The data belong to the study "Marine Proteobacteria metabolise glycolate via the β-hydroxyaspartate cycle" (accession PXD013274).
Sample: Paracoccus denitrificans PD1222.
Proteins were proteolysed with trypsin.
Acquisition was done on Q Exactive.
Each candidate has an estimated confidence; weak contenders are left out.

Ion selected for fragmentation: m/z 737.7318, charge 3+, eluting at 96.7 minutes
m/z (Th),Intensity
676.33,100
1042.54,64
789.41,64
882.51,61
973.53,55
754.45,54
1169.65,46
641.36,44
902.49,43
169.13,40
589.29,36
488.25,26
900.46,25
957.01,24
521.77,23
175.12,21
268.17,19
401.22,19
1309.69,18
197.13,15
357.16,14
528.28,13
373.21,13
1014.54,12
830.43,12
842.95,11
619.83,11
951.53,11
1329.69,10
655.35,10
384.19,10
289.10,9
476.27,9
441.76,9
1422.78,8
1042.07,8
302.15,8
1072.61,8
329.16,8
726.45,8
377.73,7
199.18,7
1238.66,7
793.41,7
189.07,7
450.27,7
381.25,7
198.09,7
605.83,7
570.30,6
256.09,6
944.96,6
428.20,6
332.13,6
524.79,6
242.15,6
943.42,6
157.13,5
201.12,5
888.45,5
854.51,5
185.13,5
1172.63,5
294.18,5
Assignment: RIEELIQC(+57.02)PVALLSTSPER (confidence 99%)
PTMs: carbamidomethylation on C8 | Elemental formula: C95H163N27O31S | Error: +0.3 ppm | Intensity explained: 81% | Bonds covered: 14 of 18 | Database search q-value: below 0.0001 | Precursor neutral mass: 2210.174 Da | Order not shown by the fragments: R1-E4, P17-E18
Interpreted peaks:
y1 175.12
y3 401.22
y4 488.25
y5 589.29
y6 676.33
y7 789.41
y8 902.49
y9 973.53
y10 1072.61
y11 1169.65
y12 1329.69
b4 528.28
b5 641.36
b6 754.45
b6²⁺ 377.73
b7 882.51
b7²⁺ 441.76
b8 1042.54
b8²⁺ 521.77
b9²⁺ 570.30
b10 1238.66
b10²⁺ 619.83
b11 1309.69
b11²⁺ 655.35
b12 1422.78
y3-NH3 384.19
a7 854.51
a8 1014.54
int(AL-CO) 157.13
int(PV-CO) 169.13
int(AL) 185.13
int(PV) 197.13
int(LS) 201.12
int(IQ) 242.15
int(PVA) 268.17
int(QC(+57.02)) 289.10
int(C(+57.02)PV) 357.16
int(PVAL) 381.25
int(C(+57.02)PVA) 428.20